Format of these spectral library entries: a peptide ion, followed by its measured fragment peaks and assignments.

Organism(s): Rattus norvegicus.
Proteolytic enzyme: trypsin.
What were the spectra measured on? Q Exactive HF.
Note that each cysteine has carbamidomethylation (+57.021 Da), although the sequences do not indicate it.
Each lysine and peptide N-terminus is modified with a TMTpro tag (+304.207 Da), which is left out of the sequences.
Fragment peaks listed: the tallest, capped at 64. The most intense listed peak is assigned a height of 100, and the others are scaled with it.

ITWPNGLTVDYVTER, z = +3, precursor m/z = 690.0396
-----
110.071;10
115.087;9
120.081;11
136.076;18 "imm Y"
159.092;44 "imm W"
167.082;5
173.129;15 "internal-TV-CO"
175.119;25 "y1"
187.087;6
201.123;6 "internal-TV"
212.103;22 "internal-PN"
230.170;7
269.125;40 "internal-PNG"
287.134;5 "y2-NH3"
290.187;6
305.215;15 "tag ion"
316.151;7 "internal-TVD"
323.225;7
337.188;25
354.214;5
388.183;8 "y3-NH3"
390.304;14 "a1"
405.210;13 "y3"
418.299;56 "b1"
448.219;5
451.320;20
475.320;12
487.276;6
501.336;30 "b2-H2O"
504.278;13 "y4"
519.347;98 "b2"
538.352;10
618.415;22
635.406;31
643.426;6
659.421;6
661.400;6
667.342;81 "y5"
677.432;38 "a3"
687.416;33 "b3-H2O"
702.448;11
705.427;100 "b3"
773.490;7
782.369;88 "y6"
833.490;5
881.437;61 "y7"
916.524;11 "b5"
934.537;6
939.461;5
950.531;5
955.530;7 "b6-H2O"
966.466;6
973.544;23 "b6"
982.485;46 "y8"
983.488;68
1095.569;12 "y9"
1134.580;6 "y10-H2O"
1152.589;28 "y10"
1231.596;7
1266.634;20 "y11"
1363.688;9 "y12"
1508.707;7
1552.940;9
2069.143;5
-----
Confidence: 99%

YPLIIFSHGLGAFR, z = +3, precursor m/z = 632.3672
-----
110.071;39 "imm H"
120.081;55 "imm F"
136.076;9 "imm Y"
158.092;4 "y1-NH3"
175.119;15 "y1"
183.149;7 "internal-PL-CO"
211.144;9 "internal-PL"
225.098;6 "internal-SH"
230.170;8
233.180;6
305.215;16 "tag ion"
323.225;20
348.257;11
388.289;4
390.304;8
418.299;23
440.283;12 "a1"
450.246;10 "y4"
451.320;15
467.275;4
468.278;69 "b1"
519.346;5
531.383;24
534.320;5
535.323;8
563.330;10 "y5"
565.331;17 "b2"
580.362;7
588.404;7
591.343;6
604.372;5
604.434;5
614.417;4
620.352;57 "y6"
648.409;5
650.420;11 "a3"
677.412;5
678.415;100 "b3"
705.429;7
757.411;50 "y7"
763.504;9 "a4"
772.363;6
790.498;4
791.499;77 "b4"
844.444;57 "y8"
846.484;6
904.583;19 "b5"
921.441;7
952.499;5
966.486;11
973.503;5 "y9-H2O"
991.511;70 "y9"
1033.579;8
1051.653;4 "b6"
1089.533;8
1102.549;4
1104.597;37 "y10"
1104.654;8
1107.569;4
1132.651;11
1188.602;7
1217.680;10 "y11"
1263.692;8
1427.818;21 "y13"
-----
Confidence: 99%

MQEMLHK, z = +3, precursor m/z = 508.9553
-----
110.071;91 "imm H"
120.081;9
136.076;9
156.077;6
175.119;12
216.098;10
230.171;10
232.177;5
233.180;8
241.082;6
251.150;4
258.109;4
273.119;5
294.693;16 "y2++"
304.162;4
305.215;29 "tag ion"
323.225;27
348.257;5
376.251;6
388.288;13
403.231;6
429.246;4
432.256;4
434.257;4
436.252;30 "b1"
440.283;14
451.320;100 "y1"
461.304;6
463.284;4
520.305;8
564.313;9 "b2"
564.403;6
566.312;16
579.378;4
588.379;59 "y2"
606.354;5
634.348;31
667.364;10
693.356;21 "b3"
694.359;22
695.356;65
701.463;4 "y3"
702.467;10
719.437;4
799.401;9
804.456;8
825.395;5
826.397;18
827.396;49
834.507;6
911.487;4
913.486;4
939.482;5
940.484;9
941.483;13
1095.555;4
1205.583;4
1208.582;12
1212.602;8
1215.607;9
1353.712;5
1367.717;17
1371.732;20
1528.859;12
-----
Confidence: 99%

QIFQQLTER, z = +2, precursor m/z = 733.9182
-----
110.071;2
112.087;1 "imm R-NH3"
120.081;4 "imm F"
136.076;2
158.092;2 "y1-NH3"
175.119;13 "y1"
230.170;4
233.180;2
257.124;1
276.134;1
305.214;4 "tag ion"
323.225;2
347.217;1
348.257;1
388.183;1 "y3-NH3"
389.160;1
392.247;2
405.209;1 "y3"
405.278;2 "a1"
433.273;9 "b1"
451.320;2
477.224;3
501.265;1 "y4-NH3"
517.276;1
518.294;2 "y4"
518.361;1 "a2"
546.357;8 "b2"
548.300;4
646.353;2 "y5"
661.385;3
693.426;6 "b3"
699.287;1
716.314;4
717.299;5
724.913;1 "prec-H2O++"
774.410;3 "y6"
792.421;3
821.484;6 "b4"
838.510;1
921.478;7 "y7"
949.542;5 "b5"
1034.562;8 "y8"
1062.625;2 "b6"
1074.694;1
1131.582;1
1140.581;2
1162.622;2
1234.655;5
1237.667;4
1242.631;3
1245.664;1
1261.666;3
1265.676;5
1288.667;9
1292.681;13
1305.690;90
1309.703;100
1334.689;13
1405.692;2
1421.804;1
1449.802;3
1466.828;75 "prec"
1491.694;1
2039.983;3
-----
Confidence: 99%